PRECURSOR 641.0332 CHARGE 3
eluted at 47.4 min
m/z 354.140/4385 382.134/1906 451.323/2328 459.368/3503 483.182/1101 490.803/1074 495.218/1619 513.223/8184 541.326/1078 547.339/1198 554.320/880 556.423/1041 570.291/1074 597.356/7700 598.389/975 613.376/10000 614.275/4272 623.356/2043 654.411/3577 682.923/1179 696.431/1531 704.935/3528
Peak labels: 354.14 = THD internal; 382.13 = HDE internal; 483.18 = THDE internal; 490.80 = b3++; 495.22 = y4-H2O; 541.33 = b4++; 614.28 = y5; 654.41 = b6++; 704.94 = b7++
Possible peptides:
1) [TMTpro]-K[TMTpro]QDTILTHDEL [0.90]
PTMs: a TMTpro tag on the N-terminus and a TMTpro tag on K1 | Elemental formula: C72[13C]14H143N17[15N]4O27 | Calculated monoisotopic mass: 1920.0813 Da | Bond coverage: 4 of 10 | From protein: UDP-glucose:glycoprotein glucosyltransferase 2 (UGGT2, Q9NYU1) | Position in protein: 1506-1516 | Organism: Homo sapiens

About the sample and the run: Derived from Homo sapiens. Sample details: run type: fraction series; extract: whole proteome (no phospho-enrichment); tmt channels: vehicle (DMSO) or ALK inhibitor (AL1), monoculture or coculture with fibroblasts, 4 replicates each; fraction: 12. The sample was digested using trypsin. These spectra were measured on Q Exactive.